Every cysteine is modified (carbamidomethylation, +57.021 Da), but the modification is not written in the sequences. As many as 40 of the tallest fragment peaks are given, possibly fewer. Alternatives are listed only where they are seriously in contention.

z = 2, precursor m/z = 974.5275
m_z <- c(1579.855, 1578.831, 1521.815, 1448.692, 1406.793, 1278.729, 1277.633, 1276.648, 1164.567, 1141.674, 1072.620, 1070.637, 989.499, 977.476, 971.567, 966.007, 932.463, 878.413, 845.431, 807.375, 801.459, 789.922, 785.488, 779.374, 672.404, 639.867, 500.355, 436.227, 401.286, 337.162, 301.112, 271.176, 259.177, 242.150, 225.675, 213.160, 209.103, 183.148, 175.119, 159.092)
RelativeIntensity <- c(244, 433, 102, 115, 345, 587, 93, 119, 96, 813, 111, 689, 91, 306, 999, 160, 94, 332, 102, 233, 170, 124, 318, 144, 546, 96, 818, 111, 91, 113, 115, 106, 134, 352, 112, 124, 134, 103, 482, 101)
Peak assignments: 175.119: y1; 401.286: y3; 500.355: y4; 672.404: y6; 785.488: y7; 971.567: y8; 1070.637: y9; 1141.674: y10; 1278.729: y11; 639.867: y11++; 1406.793: y13; 1521.815: y14; 1578.831: y15; 789.922: y15++; 242.150: b3; 807.375: b9; 878.413: b10; 977.476: b11; 1276.648: b13; 1448.692: b15; 271.176: y2-NH3; 845.431: y16-NH3++; 779.374: a9; 966.007: precursor-NH3++; 209.103: internal-AH; 213.160: internal-VL; 301.112: internal-QGD; 337.162: internal-GAHA; 159.092: W immonium
Likeliest peptide: GALQGDGAHAVWIGDVLIR (0.99)
Mods: none; Formula: C87H138N26O25; Precursor error: +4.0 ppm; Neutral mass: 1947.040 Da; Order taken from the database: G1-L3, G7-A8, G14-D15

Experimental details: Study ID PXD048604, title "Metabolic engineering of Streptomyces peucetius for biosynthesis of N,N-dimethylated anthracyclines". Origin (species): Streptomyces peucetius subsp. caesius. The sample was digested using trypsin. Instrument used: Q Exactive HF. Fragmentation used: HCD.